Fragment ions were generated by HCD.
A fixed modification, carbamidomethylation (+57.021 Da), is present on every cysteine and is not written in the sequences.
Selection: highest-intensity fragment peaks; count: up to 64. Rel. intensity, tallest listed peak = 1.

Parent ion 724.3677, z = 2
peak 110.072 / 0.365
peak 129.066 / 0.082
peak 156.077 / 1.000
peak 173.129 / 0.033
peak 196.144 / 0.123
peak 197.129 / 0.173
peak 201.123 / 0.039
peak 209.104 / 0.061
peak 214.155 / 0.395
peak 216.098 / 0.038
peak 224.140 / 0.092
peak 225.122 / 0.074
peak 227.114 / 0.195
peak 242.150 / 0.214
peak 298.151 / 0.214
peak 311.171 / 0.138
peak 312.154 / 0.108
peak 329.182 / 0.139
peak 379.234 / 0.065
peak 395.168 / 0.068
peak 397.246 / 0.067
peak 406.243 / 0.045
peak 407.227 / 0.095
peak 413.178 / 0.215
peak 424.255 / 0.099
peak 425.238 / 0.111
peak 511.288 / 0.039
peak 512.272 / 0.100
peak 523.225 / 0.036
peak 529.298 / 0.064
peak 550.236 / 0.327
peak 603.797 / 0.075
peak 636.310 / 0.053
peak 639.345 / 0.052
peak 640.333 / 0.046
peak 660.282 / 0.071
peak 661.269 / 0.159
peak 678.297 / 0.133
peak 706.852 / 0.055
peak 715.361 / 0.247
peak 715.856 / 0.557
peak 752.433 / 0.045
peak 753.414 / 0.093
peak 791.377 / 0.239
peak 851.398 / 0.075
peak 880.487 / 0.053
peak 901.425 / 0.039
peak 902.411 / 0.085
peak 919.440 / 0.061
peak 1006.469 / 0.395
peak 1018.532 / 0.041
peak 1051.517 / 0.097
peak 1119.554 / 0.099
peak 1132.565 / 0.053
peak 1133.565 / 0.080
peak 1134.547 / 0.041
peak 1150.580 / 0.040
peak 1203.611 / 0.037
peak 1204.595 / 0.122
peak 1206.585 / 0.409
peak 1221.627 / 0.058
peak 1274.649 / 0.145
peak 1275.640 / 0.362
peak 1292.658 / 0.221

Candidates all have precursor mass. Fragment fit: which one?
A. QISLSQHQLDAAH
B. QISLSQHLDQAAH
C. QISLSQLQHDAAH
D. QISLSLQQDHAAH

Option C.

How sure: 99%
Matched peaks: 156.08 y1+ | 715.86 prec-NH3++ | 1206.59 y11+ | 1006.47 y9+ | 214.16 a2+ | 110.07 imm(H) | 1275.64 b12-NH3+ | 550.24 y5+ | 715.36 prec-H2O++ | 791.38 y7+ | 1292.66 b12+ | 413.18 y4+ | 242.15 b2+ | 298.15 y3+ | 227.11 y2+ | 661.27 y6-NH3+ | 1274.65 b12-H2O+ | 329.18 b3+ | 311.17 b3-H2O+ | 678.30 y6+ | 1204.60 b11-NH3+ | 425.24 b4-NH3+ | 312.15 b3-NH3+ | 512.27 b5-NH3+ | 1119.55 y10+ | 424.26 b4-H2O+ | 753.41 b7-NH3+ | 224.14 b2-H2O+ | 902.41 y8-NH3+ | 1133.57 b10-NH3+ | 603.80 y11++ | 225.12 b2-NH3+ | 660.28 y6-H2O+ | 395.17 y4-H2O+ | 529.30 b5+ | 919.44 y8+ | 209.10 y2-H2O+ | 1221.63 b11+ | 1132.57 b10-H2O+ | 880.49 b8-H2O+ | 639.35 b6-H2O+ | 640.33 b6-NH3+ | 752.43 b7-H2O+ | 1018.53 b9-NH3+ | 1150.58 b10+ | 201.12 int(IS) | 511.29 b5-H2O+ | 901.43 y8-H2O+ | 216.10 int(SQ) | 1203.61 b11-H2O+ | 173.13 int(IS-CO)